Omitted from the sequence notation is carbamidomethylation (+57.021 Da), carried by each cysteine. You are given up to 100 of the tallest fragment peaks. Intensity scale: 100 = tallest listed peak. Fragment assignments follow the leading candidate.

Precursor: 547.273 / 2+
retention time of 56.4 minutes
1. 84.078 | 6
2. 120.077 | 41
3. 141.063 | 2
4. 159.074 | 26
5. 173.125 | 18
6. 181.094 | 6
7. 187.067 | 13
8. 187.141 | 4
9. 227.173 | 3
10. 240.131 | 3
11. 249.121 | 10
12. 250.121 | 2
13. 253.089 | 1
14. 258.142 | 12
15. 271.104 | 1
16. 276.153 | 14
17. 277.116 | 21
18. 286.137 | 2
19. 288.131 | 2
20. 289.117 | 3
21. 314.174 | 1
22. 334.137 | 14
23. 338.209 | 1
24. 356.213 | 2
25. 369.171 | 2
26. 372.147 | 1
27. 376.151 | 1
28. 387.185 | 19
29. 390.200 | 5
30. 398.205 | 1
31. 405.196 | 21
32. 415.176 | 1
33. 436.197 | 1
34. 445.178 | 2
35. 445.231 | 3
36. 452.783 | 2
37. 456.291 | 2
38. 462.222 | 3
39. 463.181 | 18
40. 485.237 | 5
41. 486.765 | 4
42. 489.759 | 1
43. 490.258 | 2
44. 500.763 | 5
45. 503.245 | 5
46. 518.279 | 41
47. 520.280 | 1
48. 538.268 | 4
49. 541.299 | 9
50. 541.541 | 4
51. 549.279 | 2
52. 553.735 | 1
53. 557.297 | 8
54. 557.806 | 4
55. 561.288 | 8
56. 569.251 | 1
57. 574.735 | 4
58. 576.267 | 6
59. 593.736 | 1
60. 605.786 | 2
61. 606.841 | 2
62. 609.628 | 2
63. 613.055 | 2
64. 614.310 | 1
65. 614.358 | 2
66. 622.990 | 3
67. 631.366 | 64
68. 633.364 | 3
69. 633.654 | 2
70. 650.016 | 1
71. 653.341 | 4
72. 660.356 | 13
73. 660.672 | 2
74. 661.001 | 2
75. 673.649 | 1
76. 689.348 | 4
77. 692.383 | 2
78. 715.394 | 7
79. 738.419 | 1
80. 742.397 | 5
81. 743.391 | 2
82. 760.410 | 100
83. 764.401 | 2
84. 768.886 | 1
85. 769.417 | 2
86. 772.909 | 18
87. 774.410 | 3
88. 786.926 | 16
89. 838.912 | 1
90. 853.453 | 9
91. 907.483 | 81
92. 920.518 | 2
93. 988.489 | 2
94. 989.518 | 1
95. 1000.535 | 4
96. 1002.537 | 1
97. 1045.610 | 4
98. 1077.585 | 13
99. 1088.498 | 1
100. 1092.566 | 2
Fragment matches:
mz,ion
159.074,a2
227.173,int(II)
249.121,int(FE-CO)
258.142,y2-H2O
276.153,y2
277.116,int(FE)
334.137,b3
387.185,y3-H2O
390.200,int(FEI)
405.196,y3
445.178,b4-H2O
445.231,y7-H2O++
463.181,b4
489.759,y8++
490.258,y8++ M+1
518.279,y4
538.268,precursor-H2O++
576.267,b5
631.366,y5
689.348,b6
742.397,y6-H2O
743.391,y6-NH3
760.410,y6
907.483,y7
Peptide: DAFEIIEEK 99%
Modified residues: none
Backbone bonds with an ion: 7 of 8
Protein: Small ribosomal subunit protein uS7 (rps7, A0A1N5SNB1)
Position in protein: 78-86
Taxon: Cuniculiplasma divulgatum
Residues the ladder does not order: E8-K9

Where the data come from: Species of origin: Cuniculiplasma divulgatum. Cells bead-beaten in ammonium bicarbonate with protease inhibitors; RapiGest denaturation, DTT/iodoacetamide, overnight trypsin digestion; glycophosphorylase B standard spiked; nanoACQUITY UPLC with SYNAPT G2-Si label-free quantification. The sample: strain: S5 (JCM 30642T); material: cells; medium: modified DSMZ medium 88. Cleaved with trypsin.